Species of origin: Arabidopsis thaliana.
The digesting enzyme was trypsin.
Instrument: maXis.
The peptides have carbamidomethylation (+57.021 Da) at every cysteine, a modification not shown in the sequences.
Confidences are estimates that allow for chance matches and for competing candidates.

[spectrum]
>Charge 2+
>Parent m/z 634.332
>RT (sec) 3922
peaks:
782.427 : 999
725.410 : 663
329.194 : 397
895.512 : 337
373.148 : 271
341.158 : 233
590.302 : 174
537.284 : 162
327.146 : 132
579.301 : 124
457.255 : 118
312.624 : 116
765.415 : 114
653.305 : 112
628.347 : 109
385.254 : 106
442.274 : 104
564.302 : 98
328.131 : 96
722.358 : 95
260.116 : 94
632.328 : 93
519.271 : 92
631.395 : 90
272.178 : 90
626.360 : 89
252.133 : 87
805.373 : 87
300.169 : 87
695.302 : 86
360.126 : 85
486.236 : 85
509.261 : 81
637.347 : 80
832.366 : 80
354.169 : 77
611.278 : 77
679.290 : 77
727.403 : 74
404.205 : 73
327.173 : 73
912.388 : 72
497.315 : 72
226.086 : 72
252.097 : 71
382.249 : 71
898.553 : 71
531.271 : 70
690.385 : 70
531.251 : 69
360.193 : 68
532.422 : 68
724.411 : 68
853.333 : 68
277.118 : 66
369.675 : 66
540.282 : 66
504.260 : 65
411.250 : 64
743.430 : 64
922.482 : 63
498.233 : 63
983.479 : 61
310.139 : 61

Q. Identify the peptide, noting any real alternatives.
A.
1. DAWLGPWIPGR 0.99

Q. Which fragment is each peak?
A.
* 329.194 = y3
* 341.158 = internal-GPW
* 373.148 = b3
* 442.274 = y4
* 486.236 = b4
* 628.347 = y5
* 725.410 = y6
* 765.415 = y7-NH3
* 782.427 = y7
* 895.512 = y8

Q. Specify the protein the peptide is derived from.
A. Protein SWEETIE (SWEETIE, F4HRS2), residues 701 to 711; number of other genes with the same peptide: 4.

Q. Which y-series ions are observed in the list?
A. y3, y4, y5, y6, y7 and y8.

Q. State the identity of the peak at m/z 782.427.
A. The annotation at m/z 782.427 is y7, which stands for the last 7 residues (GPWIPGR), charge 1+.